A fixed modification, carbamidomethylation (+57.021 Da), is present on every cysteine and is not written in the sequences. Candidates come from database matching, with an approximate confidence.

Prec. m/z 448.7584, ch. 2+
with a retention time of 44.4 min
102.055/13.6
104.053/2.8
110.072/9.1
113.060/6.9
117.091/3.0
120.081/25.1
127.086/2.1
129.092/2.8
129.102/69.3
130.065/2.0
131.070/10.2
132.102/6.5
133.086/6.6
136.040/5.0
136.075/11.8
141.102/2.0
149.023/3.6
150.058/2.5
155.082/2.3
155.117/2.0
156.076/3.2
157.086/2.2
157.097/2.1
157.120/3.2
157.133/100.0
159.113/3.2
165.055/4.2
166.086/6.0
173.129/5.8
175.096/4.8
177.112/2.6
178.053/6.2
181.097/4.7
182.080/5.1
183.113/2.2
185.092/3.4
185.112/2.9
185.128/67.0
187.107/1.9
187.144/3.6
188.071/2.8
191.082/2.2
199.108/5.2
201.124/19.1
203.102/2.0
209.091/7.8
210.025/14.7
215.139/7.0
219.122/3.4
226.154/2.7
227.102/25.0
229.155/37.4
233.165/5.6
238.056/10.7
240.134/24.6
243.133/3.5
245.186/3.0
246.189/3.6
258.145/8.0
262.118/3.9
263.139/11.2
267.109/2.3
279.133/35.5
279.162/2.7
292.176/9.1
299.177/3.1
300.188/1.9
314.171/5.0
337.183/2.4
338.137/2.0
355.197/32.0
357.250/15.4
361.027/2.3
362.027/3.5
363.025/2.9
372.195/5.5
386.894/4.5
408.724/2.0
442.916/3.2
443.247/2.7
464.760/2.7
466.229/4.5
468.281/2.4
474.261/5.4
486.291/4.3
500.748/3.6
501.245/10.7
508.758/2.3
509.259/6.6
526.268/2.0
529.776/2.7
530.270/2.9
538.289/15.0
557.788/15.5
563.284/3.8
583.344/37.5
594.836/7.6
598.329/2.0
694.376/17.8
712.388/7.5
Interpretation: ALEPEKPL
Probability: 0.99
Calculated mass: 895.5015 Da | Explained intensity: 39% | Neutral mass: 895.502 Da | Order taken from the database: A1-L2
Matched peaks: 132.102 = y1, 229.155 = y2, 357.250 = y3, 486.291 = y4, 583.344 = y5, 292.176 = y5++, 712.388 = y6, 185.128 = b2, 314.171 = b3, 468.281 = y4-H2O, 694.376 = y6-H2O, 157.133 = a2, 355.197 = internal-PEK, 102.055 = imm. E

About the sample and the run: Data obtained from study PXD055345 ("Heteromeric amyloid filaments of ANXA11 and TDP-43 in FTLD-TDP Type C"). Origin (species): Homo sapiens. Recorded for this sample: material: prefrontal cortex, sarkosyl-insoluble filament extract; clinical group: FTLD-TDP type C; extract: sarkosyl-insoluble, chymotrypsin digest; fraction: 1. The protease used was chymotrypsin. Instrument: Q Exactive Plus (fragmentation by HCD).